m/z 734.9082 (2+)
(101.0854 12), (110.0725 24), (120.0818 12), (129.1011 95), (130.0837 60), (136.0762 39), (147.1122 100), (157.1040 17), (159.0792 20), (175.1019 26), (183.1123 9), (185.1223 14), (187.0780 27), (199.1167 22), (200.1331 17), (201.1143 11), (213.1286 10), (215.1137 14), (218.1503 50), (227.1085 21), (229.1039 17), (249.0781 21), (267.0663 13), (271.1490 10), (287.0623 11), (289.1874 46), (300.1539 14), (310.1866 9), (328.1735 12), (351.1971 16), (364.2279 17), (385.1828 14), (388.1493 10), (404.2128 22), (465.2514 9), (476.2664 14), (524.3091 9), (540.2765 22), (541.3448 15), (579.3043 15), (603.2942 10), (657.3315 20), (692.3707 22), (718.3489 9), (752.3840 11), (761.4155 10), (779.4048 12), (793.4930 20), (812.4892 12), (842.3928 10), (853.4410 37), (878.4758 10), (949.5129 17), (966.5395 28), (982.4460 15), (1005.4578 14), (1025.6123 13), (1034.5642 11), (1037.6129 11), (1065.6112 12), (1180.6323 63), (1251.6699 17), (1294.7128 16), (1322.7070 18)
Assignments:
y1 +K	147.1122
y2 +A	218.1503
y3 +A	289.1874
y4 +D	404.2128
y8	812.4892
y10²⁺ +LR	541.3448
b2 +AS	159.0792
b4 +ND	388.1493
b6 +LR	657.3315
b9 +PVL	966.5395
b10 +V	1065.6112
b11 +D	1180.6323
b12 +A	1251.6699
b13 +A	1322.7070
y1-H2O	129.1011
y1-NH3	130.0837
b9-NH3	949.5129
a10	1037.6129
a13	1294.7128
PVLVD internal	524.3091
Best match: ASNDLRPVLVDAAK (confidence 0.99)
Chemical formula: C63H109N19O21
Calculated monoisotopic mass: 1467.8045 Da
Intensity explained: 48%
Bond coverage: 8 of 13
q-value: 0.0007
Observed mass: 1467.802 Da
Stretches of unproven order: A1-S2, N3-D4, L5-R6, P7-L9

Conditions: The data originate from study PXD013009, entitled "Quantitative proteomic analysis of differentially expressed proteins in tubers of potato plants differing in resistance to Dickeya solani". The specimen is from Solanum tuberosum. Protease used: trypsin. The measurements were made on Q Exactive.